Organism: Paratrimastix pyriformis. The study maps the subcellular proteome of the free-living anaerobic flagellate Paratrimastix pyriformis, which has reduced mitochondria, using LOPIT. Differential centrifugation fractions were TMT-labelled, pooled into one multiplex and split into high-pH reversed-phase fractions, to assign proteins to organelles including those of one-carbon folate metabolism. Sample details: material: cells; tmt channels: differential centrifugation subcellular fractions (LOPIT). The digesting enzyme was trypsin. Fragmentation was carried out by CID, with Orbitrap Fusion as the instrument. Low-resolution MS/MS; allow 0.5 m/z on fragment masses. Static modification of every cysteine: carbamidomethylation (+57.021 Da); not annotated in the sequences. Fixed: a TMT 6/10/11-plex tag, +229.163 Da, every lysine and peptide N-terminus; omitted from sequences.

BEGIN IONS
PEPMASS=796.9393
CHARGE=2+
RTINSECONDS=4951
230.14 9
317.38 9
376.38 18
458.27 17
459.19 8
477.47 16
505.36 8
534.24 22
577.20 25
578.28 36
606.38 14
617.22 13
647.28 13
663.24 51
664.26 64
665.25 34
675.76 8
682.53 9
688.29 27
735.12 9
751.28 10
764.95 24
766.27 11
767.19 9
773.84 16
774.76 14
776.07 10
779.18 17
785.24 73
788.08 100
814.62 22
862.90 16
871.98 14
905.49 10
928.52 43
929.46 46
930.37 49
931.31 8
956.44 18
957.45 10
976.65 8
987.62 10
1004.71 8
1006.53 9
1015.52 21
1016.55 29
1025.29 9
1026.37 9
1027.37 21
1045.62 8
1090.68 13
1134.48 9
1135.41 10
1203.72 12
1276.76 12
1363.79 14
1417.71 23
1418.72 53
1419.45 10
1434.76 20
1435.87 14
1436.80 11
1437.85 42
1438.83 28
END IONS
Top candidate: CLNALGETEK (0.90)
PTMs: only the fixed ones; Elemental formula: C62[13C]8H119N15[15N]2O22S; Backbone bonds with an ion: 7 of 9; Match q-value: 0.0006; Source protein: Serine/threonine-protein kinase TOR (PAPYR_2437, A0ABQ8USE4); Taxon: Paratrimastix pyriformis; Order taken from the database: L5-E7
Peaks accounted for: y1 at 376.38 | y2 at 505.36 | y3 at 606.38 | b3 at 617.22 | b4 at 688.29 | prec-H2O²⁺ at 788.08 | y6 at 905.49 | y7 at 976.65 | b7 at 987.62 | y8 at 1090.68 | y9 at 1203.72